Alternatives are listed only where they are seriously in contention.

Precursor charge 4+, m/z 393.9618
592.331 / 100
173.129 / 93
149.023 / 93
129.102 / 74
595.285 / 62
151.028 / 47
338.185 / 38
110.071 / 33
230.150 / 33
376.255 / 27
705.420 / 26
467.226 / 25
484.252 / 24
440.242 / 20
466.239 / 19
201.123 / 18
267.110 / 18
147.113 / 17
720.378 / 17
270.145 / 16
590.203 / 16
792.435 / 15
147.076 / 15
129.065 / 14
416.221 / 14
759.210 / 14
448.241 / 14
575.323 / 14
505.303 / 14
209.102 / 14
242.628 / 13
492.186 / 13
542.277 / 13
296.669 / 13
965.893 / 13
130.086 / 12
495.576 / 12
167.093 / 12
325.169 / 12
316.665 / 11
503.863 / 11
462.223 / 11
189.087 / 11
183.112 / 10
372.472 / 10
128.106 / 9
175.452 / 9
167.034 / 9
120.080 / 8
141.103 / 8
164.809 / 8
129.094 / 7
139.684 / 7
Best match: SIHEQVSSISETKK (prob. 99%)
Molecular formula: C66H113N19O25
Precursor mass error: +1.6 ppm
Matched intensity: 55%
Bonds covered: 11 of 13
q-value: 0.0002
Peak annotations: {"110.071": "Imm-H", "129.102": "y1-H2O", "130.086": "y1-NH3", "147.113": "y1", "173.129": "a2", "183.112": "b2-H2O", "201.123": "b2", "230.150": "internal-TK", "267.110": "internal-HE", "296.669": "y5++", "338.185": "b3", "376.255": "y3", "440.242": "y8++", "467.226": "b4", "505.303": "y4", "592.331": "y5", "595.285": "b5", "705.420": "y6", "792.435": "y7"}

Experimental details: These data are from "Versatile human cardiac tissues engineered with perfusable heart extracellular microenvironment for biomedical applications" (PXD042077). The sample was taken from Sus scrofa domesticus. Decellularized porcine heart extracellular matrix (HEM) hydrogel, used as a scaffold for engineered human cardiac tissues, was profiled by bottom-up proteomics. The design tests reproducibility across production batches from one donor (A#1–A#3) and across different donor hearts (A, B, C). Sample conditions: material: decellularized heart extracellular matrix hydrogel. The peptides come from proteins digested with trypsin. Peptides were fragmented with HCD and the spectra were recorded on Q Exactive HF.